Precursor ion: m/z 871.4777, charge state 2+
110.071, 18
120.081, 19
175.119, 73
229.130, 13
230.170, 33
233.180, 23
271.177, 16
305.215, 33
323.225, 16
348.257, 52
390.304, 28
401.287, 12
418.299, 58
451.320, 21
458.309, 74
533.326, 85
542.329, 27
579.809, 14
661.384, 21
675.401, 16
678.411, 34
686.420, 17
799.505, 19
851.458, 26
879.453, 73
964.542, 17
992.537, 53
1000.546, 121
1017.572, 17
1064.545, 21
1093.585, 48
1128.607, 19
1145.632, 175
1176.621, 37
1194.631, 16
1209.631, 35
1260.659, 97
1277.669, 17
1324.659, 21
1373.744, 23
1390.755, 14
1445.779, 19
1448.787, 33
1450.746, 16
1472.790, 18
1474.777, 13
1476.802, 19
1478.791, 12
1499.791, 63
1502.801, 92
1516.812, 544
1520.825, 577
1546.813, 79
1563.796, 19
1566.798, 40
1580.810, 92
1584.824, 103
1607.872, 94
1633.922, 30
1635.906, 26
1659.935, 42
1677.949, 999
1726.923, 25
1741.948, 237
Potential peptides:
1. [TMTpro]-LDQW[Dioxidation]LTTM[Oxidation]LLR, probability 0.40
Measured neutral mass: 1740.941 Da
Fragment assignments:
110.071, 18 = unknown
120.081, 19 = unknown
175.119, 73 = y1
229.130, 13 = unknown
230.170, 33 = unknown
233.180, 23 = unknown
271.177, 16 = y2-NH3
305.215, 33 = cleaved tag
323.225, 16 = unknown
348.257, 52 = unknown
390.304, 28 = a1
401.287, 12 = y3
418.299, 58 = b1
451.320, 21 = unknown
458.309, 74 = unknown
533.326, 85 = b2
542.329, 27 = unknown
579.809, 14 = unknown
661.384, 21 = b3
675.401, 16 = unknown
678.411, 34 = unknown
686.420, 17 = y6-CH4SO
799.505, 19 = y7-CH4SO
851.458, 26 = a4
879.453, 73 = b4
964.542, 17 = a5
992.537, 53 = b5
1000.546, 121 = unknown
1017.572, 17 = y8-CH4SO
1064.545, 21 = y8-NH3
1093.585, 48 = b6
1128.607, 19 = unknown
1145.632, 175 = y9-CH4SO
1176.621, 37 = b7-H2O
1194.631, 16 = b7
1209.631, 35 = y9
1260.659, 97 = y10-CH4SO
1277.669, 17 = b8-CH4SO
1324.659, 21 = y10
1373.744, 23 = unknown
1390.755, 14 = b9-CH4SO
1445.779, 19 = unknown
1448.787, 33 = unknown
1450.746, 16 = unknown
1472.790, 18 = unknown
1474.777, 13 = unknown
1476.802, 19 = unknown
1478.791, 12 = unknown
1499.791, 63 = unknown
1502.801, 92 = unknown
1516.812, 544 = unknown
1520.825, 577 = unknown
1546.813, 79 = unknown
1563.796, 19 = unknown
1566.798, 40 = unknown
1580.810, 92 = unknown
1584.824, 103 = unknown
1607.872, 94 = unknown
1633.922, 30 = unknown
1635.906, 26 = unknown
1659.935, 42 = unknown
1677.949, 999 = unknown
1726.923, 25 = unknown
1741.948, 237 = prec

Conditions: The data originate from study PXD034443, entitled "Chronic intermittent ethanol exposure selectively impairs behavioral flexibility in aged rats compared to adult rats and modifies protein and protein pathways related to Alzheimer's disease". Taxon: Rattus norvegicus. The sample: material: hippocampus; time: aged (70 weeks old at start); tmt mix: ethanol gavage and water gavage rats; fraction: 4. Peptides were generated by digestion with trypsin. Acquired on Q Exactive HF.